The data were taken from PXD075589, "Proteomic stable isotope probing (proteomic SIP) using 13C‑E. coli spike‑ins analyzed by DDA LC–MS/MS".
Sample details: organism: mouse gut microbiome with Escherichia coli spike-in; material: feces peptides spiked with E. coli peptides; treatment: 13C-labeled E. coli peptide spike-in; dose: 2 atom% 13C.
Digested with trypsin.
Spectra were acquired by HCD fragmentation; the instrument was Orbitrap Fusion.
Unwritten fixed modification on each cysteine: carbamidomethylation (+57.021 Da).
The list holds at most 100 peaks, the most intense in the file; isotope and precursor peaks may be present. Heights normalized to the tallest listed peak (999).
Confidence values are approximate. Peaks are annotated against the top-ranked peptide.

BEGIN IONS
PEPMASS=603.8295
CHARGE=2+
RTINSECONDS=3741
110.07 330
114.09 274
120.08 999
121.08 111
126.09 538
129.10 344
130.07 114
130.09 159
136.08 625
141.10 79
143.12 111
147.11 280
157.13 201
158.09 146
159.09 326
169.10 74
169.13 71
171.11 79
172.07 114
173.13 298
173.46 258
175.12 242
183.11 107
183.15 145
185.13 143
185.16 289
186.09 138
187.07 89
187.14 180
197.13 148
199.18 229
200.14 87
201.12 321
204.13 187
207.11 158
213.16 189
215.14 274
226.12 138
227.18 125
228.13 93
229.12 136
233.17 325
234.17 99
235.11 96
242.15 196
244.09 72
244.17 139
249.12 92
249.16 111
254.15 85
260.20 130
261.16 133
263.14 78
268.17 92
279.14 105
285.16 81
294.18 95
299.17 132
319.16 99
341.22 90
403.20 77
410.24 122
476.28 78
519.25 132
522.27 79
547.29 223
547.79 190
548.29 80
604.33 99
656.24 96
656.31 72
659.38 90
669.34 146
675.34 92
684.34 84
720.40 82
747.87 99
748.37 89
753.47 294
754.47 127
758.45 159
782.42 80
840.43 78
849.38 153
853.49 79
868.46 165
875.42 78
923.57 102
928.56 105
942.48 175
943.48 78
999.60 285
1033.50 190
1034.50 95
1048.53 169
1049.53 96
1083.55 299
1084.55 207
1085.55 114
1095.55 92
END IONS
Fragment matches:
m/z 147.11: y1
m/z 204.13: y2
m/z 319.16: y3
m/z 684.34: y6
m/z 868.46: y8
m/z 547.29: y10 2+
m/z 410.24: b4
m/z 129.10: y1-H2O
m/z 130.09: y1-NH3
m/z 183.15: a2
m/z 120.08: imm(F)
m/z 121.08: imm(F) iso1
m/z 547.79: y10 2+ iso1
m/z 548.29: y10 2+ iso2
Proposed sequence: LPQALAFFN(deam)GK 95%
Mods: deamidation on N9
Calculated mass: 1205.6445 Da
Error: -0.0 ppm
Share of listed intensity explained: 19%
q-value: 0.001
Measured neutral mass: 1205.644 Da